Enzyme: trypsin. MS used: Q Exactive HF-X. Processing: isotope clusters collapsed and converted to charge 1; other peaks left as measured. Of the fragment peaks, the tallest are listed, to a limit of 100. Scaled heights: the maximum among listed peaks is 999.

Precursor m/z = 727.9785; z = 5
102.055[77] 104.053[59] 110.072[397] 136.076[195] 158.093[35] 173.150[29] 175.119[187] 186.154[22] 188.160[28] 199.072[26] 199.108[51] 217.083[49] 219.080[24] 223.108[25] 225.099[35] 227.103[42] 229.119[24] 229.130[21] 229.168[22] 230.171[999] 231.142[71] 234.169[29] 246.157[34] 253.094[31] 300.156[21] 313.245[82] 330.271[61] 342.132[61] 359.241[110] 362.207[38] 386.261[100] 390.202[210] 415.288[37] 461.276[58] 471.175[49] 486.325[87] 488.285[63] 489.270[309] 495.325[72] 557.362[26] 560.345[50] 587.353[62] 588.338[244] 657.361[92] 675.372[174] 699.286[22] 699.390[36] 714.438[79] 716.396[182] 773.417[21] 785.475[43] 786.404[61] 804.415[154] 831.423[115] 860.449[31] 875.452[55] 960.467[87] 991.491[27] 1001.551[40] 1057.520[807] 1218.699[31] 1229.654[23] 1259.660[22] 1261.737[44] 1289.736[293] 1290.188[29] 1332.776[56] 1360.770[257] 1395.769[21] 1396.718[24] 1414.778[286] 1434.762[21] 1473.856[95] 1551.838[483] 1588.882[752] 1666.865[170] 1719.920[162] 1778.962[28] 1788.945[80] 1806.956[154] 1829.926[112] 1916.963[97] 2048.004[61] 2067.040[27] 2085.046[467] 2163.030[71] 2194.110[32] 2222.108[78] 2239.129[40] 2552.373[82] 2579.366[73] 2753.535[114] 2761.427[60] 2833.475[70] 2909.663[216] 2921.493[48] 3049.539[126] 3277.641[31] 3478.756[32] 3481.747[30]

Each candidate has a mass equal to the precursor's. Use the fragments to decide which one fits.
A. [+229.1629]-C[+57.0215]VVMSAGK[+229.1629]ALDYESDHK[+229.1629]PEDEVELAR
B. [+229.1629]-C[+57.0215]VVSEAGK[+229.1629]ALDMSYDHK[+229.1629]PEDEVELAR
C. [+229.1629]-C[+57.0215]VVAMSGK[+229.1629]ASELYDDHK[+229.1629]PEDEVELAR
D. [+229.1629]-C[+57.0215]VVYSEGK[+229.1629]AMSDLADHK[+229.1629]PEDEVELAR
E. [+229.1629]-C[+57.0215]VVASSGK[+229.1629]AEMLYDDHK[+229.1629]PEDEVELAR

Candidate B. How many b and y ions match? 22 for A, 35 for B, 22 for C, 22 for D and 22 for E.

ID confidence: 0.99
Matched peaks:
  102.055 immonium E
  104.053 immonium M
  110.072 immonium H
  136.076 immonium Y
  158.093 y1-NH3
  175.119 y1
  199.072 int. SE-H2O
  199.108 int. PE-CO
  217.083 int. SE
  219.080 int. MS
  225.099 int. DH-CO
  227.103 int. PE
  229.119 int. LD
  229.130 y2-NH3
  230.171 tag ion
  246.157 y2
  253.094 int. DH
  300.156 int. ALD
  342.132 int. PED
  359.241 y3
  362.207 a1
  390.202 b1
  415.288 int. GK[+229.1629]
  461.276 a2
  471.175 int. PEDE
  486.325 int. AGK[+229.1629]
  488.285 y4
  489.270 b2
  495.325 int. HK[+229.1629]
  557.362 int. AGK[+229.1629]A
  560.345 a3
  587.353 y5
  588.338 b3
  657.361 b4-H2O
  675.372 b4
  699.286 int. PEDEVE
  699.390 int. K[+229.1629]PED
  716.396 y6
  773.417 int. YDHK[+229.1629]
  786.404 b5-H2O
  804.415 b5
  831.423 y7
  875.452 b6
  960.467 y8
  1057.520 y9
  1261.737 a8
  1289.736 b8
  1290.188 b17^2
  1332.776 a9
  1360.770 b9
  1414.778 y10
  1473.856 b10
  1551.838 y11
  1588.882 b11
  1666.865 y12
  1719.920 b12
  1778.962 a13
  1788.945 b13-H2O
  1806.956 b13
  1829.926 y13
  1916.963 y14
  2048.004 y15
  2067.040 b15-H2O
  2085.046 b15
  2163.030 y16
  2194.110 a16
  2222.108 b16
  2579.366 b17
  2761.427 y20
  3049.539 b21
  3277.641 b23